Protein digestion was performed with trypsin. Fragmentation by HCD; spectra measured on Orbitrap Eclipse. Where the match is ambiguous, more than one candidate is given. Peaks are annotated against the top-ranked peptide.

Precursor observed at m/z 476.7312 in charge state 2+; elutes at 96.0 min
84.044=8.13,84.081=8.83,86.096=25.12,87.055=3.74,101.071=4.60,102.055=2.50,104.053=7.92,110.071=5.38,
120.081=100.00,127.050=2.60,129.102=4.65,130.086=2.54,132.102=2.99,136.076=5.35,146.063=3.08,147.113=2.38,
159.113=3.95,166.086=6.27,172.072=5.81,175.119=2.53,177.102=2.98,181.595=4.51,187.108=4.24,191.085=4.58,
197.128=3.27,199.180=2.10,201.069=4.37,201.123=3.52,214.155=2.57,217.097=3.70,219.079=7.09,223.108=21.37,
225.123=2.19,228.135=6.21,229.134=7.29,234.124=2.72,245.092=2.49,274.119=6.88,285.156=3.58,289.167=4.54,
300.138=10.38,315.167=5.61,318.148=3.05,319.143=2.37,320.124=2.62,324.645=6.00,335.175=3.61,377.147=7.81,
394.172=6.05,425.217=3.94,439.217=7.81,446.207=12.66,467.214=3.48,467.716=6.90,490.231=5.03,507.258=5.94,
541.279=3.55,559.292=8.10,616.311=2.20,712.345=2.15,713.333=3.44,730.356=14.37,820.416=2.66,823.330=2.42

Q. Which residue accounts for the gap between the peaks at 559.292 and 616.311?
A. Gap of 57.019 observed, consistent with residue mass 57.021 for glycine (G).

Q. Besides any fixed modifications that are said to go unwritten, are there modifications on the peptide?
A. Negative.

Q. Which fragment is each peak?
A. 223.108 is y2 | 394.172 is y4 | 507.258 is y5 | 219.079 is b2 | 318.148 is b3 | 446.207 is b4 | 559.292 is b5 | 616.311 is b6 | 730.356 is b7 | 319.143 is y3-H2O | 320.124 is y3-NH3 | 377.147 is y4-NH3 | 490.231 is y5-NH3 | 201.069 is b2-H2O | 300.138 is b3-H2O | 541.279 is b5-H2O | 712.345 is b7-H2O | 713.333 is b7-NH3 | 191.085 is a2 | 159.113 is internal-SV-CO | 172.072 is internal-GN | 187.108 is internal-SV | 228.135 is internal-VQ | 285.156 is internal-LGN | 315.167 is internal-SVQ | 84.044 is Q-NH3 immonium | 86.096 is L/I immonium | 87.055 is N immonium | 101.071 is Q immonium | 104.053 is M immonium | 120.081 is F immonium

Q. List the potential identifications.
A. MSVQLGNFG (0.99)

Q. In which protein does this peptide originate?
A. Asporin (ASPN, Q9BXN1), residues 371 to 379.